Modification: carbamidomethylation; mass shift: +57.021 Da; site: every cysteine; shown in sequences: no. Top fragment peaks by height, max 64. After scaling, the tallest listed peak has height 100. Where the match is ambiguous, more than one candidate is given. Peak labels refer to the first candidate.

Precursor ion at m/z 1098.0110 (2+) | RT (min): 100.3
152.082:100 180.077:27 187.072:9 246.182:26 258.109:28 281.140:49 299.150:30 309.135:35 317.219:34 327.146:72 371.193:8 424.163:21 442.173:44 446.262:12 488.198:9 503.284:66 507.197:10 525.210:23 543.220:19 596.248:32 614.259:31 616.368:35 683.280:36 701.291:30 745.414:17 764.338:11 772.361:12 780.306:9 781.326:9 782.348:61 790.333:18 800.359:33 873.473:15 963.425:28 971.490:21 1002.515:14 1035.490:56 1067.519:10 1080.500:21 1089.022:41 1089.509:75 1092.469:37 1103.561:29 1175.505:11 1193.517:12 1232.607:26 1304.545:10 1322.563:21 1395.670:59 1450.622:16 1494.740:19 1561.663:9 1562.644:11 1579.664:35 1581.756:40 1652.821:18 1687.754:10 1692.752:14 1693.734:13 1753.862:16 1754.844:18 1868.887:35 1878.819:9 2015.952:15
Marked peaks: 246.182 = y2 +VK | 317.219 = y3 +A | 446.262 = y4 +E | 503.284 = y5 +G | 616.368 = y6 +I | 745.414 = y7 +E | 873.473 = y8 +Q | 1002.515 = y9 +E | 1103.561 = y10 +T | 1232.607 = y11 +E | 1395.670 = y12 +Y | 1494.740 = y13 +V | 1581.756 = y14 +S | 1652.821 = y15 +A | 1753.862 = y16 +T | 1868.887 = y17 +D | 2015.952 = y18 +F | 180.077 = b1 +(+42.01)-H | 327.146 = b2 +F | 442.173 = b3 +D | 543.220 = b4 +T | 614.259 = b5 +A | 701.291 = b6 +S | 800.359 = b7 +V | 963.425 = b8 +Y | 1092.469 = b9 +E | 1193.517 = b10 +T | 1322.563 = b11 +E | 1450.622 = b12 +Q | 1579.664 = b13 +E | 790.333 = b13++ | 1692.752 = b14 +I | 1878.819 = b16 +GE | 309.135 = b2-H2O | 424.163 = b3-H2O | 525.210 = b4-H2O | 596.248 = b5-H2O | 683.280 = b6-H2O | 782.348 = b7-H2O | 1175.505 = b10-H2O | 1304.545 = b11-H2O | 1561.663 = b13-H2O | 1562.644 = b13-NH3 | 781.326 = b13-H2O++ | 152.082 = a1 | 299.150 = a2 | 772.361 = a7 | 1089.022 = precursor-H2O++ | 1089.509 = precursor-NH3++ | 187.072 = int(GE) | 258.109 = int(EQ) | 371.193 = int(QEI) | 488.198 = int(ETEQ)
Potential peptides:
#1 (+42.01)-HFDTASVYETEQEIGEAVK: 0.85
Elemental formula: C96H143N23O36 | Calculated mass: 2194.0066 Da | Precursor error: +0.4 ppm | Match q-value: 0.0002 | Species: Bombyx mori | Residues the ladder does not order: V18-K19

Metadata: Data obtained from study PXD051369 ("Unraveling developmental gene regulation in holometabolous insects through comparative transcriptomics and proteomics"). Taxonomy: Bombyx mori. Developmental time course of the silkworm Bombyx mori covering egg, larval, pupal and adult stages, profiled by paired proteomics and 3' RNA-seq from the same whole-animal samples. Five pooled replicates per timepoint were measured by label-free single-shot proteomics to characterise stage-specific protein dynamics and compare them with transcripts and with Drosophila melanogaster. Recorded for this sample: material: whole animal; time: pupa, day 3 post-pupation; stage: pupa. Proteolysis: trypsin. Note that the data were acquired on Orbitrap Exploris 480 with HCD fragmentation.